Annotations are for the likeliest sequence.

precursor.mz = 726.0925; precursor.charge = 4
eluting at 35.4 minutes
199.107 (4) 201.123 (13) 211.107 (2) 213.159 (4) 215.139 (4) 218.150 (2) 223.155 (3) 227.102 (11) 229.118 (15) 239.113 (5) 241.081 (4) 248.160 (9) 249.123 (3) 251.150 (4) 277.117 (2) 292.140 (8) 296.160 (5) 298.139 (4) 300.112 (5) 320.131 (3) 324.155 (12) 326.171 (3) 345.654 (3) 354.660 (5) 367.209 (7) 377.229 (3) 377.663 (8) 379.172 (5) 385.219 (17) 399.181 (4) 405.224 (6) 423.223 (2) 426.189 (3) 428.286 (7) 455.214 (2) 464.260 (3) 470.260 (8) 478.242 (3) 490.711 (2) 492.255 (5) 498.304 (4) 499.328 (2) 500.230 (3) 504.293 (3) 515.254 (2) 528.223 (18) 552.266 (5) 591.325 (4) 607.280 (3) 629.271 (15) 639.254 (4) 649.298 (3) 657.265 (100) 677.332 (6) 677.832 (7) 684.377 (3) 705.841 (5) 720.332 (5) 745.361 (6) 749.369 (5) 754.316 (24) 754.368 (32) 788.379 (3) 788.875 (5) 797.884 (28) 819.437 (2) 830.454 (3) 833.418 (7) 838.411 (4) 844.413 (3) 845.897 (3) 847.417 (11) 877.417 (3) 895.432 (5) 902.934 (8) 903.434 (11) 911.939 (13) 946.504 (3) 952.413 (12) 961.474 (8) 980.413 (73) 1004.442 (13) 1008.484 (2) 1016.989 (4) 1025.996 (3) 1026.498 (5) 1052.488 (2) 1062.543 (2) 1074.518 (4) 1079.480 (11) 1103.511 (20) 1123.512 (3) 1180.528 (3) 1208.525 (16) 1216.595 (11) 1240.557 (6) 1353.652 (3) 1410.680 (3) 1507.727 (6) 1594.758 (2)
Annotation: [(199.11, "EP-CO internal"), (201.12, "VE-CO internal"), (211.11, "VE-H2O internal"), (213.16, "IV internal"), (223.16, "HI-CO internal"), (227.10, "EP internal"), (229.12, "VE internal"), (239.11, "HT internal"), (248.16, "y2"), (251.15, "HI internal"), (292.14, "PGH internal"), (300.11, "b2"), (320.13, "b5-H2O++"), (324.16, "EPP internal"), (326.17, "PEV internal"), (367.21, "y3-H2O"), (377.66, "b6++"), (379.17, "SPGH internal"), (385.22, "y3"), (399.18, "b3"), (405.22, "PGHI internal"), (423.22, "PPEV internal"), (426.19, "b7++"), (455.21, "VEEP internal"), (490.71, "b8++"), (498.30, "y4"), (500.23, "a4"), (504.29, "PGHIV internal"), (528.22, "b4"), (552.27, "PPEVE internal"), (629.27, "a5"), (639.25, "b5-H2O"), (657.27, "b5"), (677.33, "y10++"), (677.83, "y10++ isotope"), (684.38, "y5"), (705.84, "y11++"), (745.36, "y12-H2O++"), (754.32, "b6"), (754.37, "y12++"), (788.88, "y13-H2O++"), (797.88, "y13++"), (838.41, "y14-H2O++"), (844.41, "y6"), (847.42, "y14++"), (902.93, "y15-H2O++"), (903.43, "y15-NH3++"), (911.94, "y15++"), (952.41, "a8"), (961.47, "y16++"), (980.41, "b8"), (1004.44, "y7"), (1016.99, "y17-H2O++"), (1026.00, "y17++"), (1026.50, "y17++ isotope"), (1074.52, "y18++"), (1079.48, "b9"), (1103.51, "y8"), (1180.53, "a10"), (1208.53, "b10"), (1216.60, "y9"), (1353.65, "y10"), (1410.68, "y11"), (1507.73, "y12"), (1594.76, "y13")]
Rank 1: C[+39.9949]RVEEPPEVEVSPGHIVC[+57.0215]C[+57.0215]WLHTK [moderate]

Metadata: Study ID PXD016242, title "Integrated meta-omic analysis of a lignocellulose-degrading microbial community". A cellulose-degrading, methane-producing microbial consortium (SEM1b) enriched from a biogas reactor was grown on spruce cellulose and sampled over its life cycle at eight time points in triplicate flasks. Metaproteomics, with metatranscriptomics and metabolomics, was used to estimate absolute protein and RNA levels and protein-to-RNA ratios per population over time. Sample details: organism: SEM1b microbial consortium (Ruminiclostridium thermocellum, Coprothermobacter proteolyticus, Methanothermobacter thermautotrophicus and others); material: cells from culture; medium: spruce cellulose medium; time: 13 h. Proteins were cut into peptides with trypsin. The peptide ions were fragmented by HCD; the mass spectrometer was Q Exactive.